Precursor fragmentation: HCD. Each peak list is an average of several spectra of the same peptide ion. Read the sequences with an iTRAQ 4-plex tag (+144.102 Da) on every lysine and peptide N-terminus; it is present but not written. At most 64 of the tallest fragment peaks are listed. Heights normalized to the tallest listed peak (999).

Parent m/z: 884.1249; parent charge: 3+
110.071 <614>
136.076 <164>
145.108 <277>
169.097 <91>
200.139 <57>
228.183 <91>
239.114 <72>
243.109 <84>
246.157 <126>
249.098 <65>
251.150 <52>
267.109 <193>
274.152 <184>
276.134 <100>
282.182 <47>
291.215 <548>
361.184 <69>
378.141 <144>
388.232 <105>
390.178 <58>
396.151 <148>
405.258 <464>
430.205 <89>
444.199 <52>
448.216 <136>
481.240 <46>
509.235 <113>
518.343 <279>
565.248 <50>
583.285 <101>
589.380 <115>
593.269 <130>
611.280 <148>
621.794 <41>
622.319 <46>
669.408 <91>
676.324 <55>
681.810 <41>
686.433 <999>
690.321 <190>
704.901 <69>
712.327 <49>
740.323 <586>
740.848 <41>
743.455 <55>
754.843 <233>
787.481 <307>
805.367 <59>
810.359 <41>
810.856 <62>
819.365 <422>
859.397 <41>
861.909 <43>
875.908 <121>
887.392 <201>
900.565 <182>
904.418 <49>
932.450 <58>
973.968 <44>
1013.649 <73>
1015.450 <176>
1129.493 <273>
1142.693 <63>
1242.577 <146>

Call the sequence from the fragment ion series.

From precursor m/z 884.1249 and charge 3+, the neutral mass comes to 2649.353 Da.

y ions: C-terminus first, starting mass water plus a proton (19.018):
y1 291.215: +272.197 = K(+144.10)
y2 405.258: +114.043 = N
y3 518.343: +113.085 = L/I
y4 589.380: +71.037 = A
y5 686.433: +97.053 = P
y6 787.481: +101.048 = T
y7 900.565: +113.084 = L/I
y8 1013.649: +113.084 = L/I
y9 1142.693: +129.044 = E
Whole peptide (MH+) minus the last y ion: 1507.67 = a gap, not read here

Series: b; read from: N-terminus; start: a proton (1.007):
b1 274.152: +273.145 = E with the terminal +144.10
b2 361.184: +87.032 = S
b3 448.216: +87.032 = S
b4 611.280: +163.064 = Y
b5 740.323: +129.043 = E
b6 887.392: +147.069 = F
b7 1015.450: +128.058 = Q
b8 1129.493: +114.043 = N
b9 1242.577: +113.084 = L/I

b 1242.577 plus y 1142.693 differs from the neutral mass plus two protons by 266.10 = a gap that fits E + H (order open)

Together the steps give ESSYEFQNL{266.10}ELLTPALNK, with each open stretch written as its mass. L stands for leucine or isoleucine, which have the same mass.

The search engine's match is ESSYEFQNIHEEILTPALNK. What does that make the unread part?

- HE: calculated 266.102, observed 266.10
Whole peptide: calculated 2649.353 Da, measured 2649.353.

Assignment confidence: 99%
Identified fragments: 291.215 is y1, 405.258 is y2, 518.343 is y3, 589.380 is y4, 686.433 is y5, 787.481 is y6, 900.565 is y7, 1013.649 is y8, 1142.693 is y9, 704.901 is y11++, 274.152 is b1, 361.184 is b2, 448.216 is b3, 611.280 is b4, 740.323 is b5, 887.392 is b6, 1015.450 is b7, 1129.493 is b8, 1242.577 is b9, 690.321 is b10++, 754.843 is b11++, 819.365 is b12++, 875.908 is b13++, 932.450 is b14++, 388.232 is y2-NH3, 669.408 is y5-NH3, 430.205 is b3-H2O, 593.269 is b4-H2O, 681.810 is b10-NH3++, 810.359 is b12-H2O++, 810.856 is b12-NH3++, 973.968 is b15-H2O++, 246.157 is a1, 583.285 is a4, 712.327 is a5, 859.397 is a6, 169.097 is int PA, 239.114 is int HE-CO, 243.109 is int QN, 249.098 is int HE-H2O, 251.150 is int IH, 267.109 is int HE, 276.134 is int FQ, 282.182 is int PAL, 378.141 is int HEE-H2O, 390.178 is int FQN, 396.151 is int HEE, 509.235 is int IHEE, 110.071 is imm H, 136.076 is imm Y, 145.108 is intact tag